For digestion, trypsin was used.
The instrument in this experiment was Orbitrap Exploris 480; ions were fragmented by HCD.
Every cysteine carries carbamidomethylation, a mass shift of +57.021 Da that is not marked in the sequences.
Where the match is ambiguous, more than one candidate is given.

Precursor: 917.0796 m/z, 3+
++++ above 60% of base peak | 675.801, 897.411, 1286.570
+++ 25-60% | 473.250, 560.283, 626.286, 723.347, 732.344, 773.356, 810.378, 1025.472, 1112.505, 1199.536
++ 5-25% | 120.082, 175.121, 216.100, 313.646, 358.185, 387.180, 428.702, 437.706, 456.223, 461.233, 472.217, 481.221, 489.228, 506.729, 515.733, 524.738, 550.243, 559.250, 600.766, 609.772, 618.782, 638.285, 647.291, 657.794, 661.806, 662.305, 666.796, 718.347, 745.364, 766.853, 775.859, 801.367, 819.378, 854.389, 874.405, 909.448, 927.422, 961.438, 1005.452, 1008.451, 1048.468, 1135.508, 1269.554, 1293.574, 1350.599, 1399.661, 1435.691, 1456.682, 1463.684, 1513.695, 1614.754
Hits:
- RSNMHFTSSSTGGLSSSQSSYSPSNR | confident
Mods: none
Chemical formula: C110H173N37O44S
Precursor error: +0.4 ppm
Explained intensity: 92%
Cleavages seen: 21 of 25
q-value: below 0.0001
Observed mass: 2748.217 Da
Fragment assignments: 120.082 is F immonium, 175.121 is y1+, 216.100 is internal SQ, 313.646 is b5++, 358.185 is b3+, 387.180 is b6++, 428.702 is b7-H2O++, 437.706 is b7++, 456.223 is y4-NH3+, 461.233 is a4+, 472.217 is b8-H2O++, 473.250 is y4+, 481.221 is b8++, 489.228 is b4+, 515.733 is b9-H2O++, 524.738 is b9++, 559.250 is b10-H2O++, 560.283 is y5+, 609.772 is b11-H2O++, 618.782 is b11++, 626.286 is b5+, 638.285 is b12-H2O++, 647.291 is b12++, 666.796 is b13-H2O++, 675.801 is b13++, 723.347 is y6+, 732.344 is b14++, 745.364 is a6+, 766.853 is b15-H2O++, 773.356 is b6+, 775.859 is b15++, 810.378 is y7+, 819.378 is b16++, 854.389 is b17-NH3++, 874.405 is b7+, 897.411 is y8+, 961.438 is b8+, 1005.452 is b20-NH3++, 1008.451 is y9-NH3+, 1025.472 is y9+, 1048.468 is b9+, 1112.505 is y10+, 1135.508 is b10+, 1199.536 is y11+, 1269.554 is y12-NH3+, 1286.570 is y12+, 1293.574 is b12+, 1350.599 is b13+, 1399.661 is y13+, 1435.691 is a14+, 1456.682 is y14+, 1463.684 is b14+, 1513.695 is y15+, 1614.754 is y16+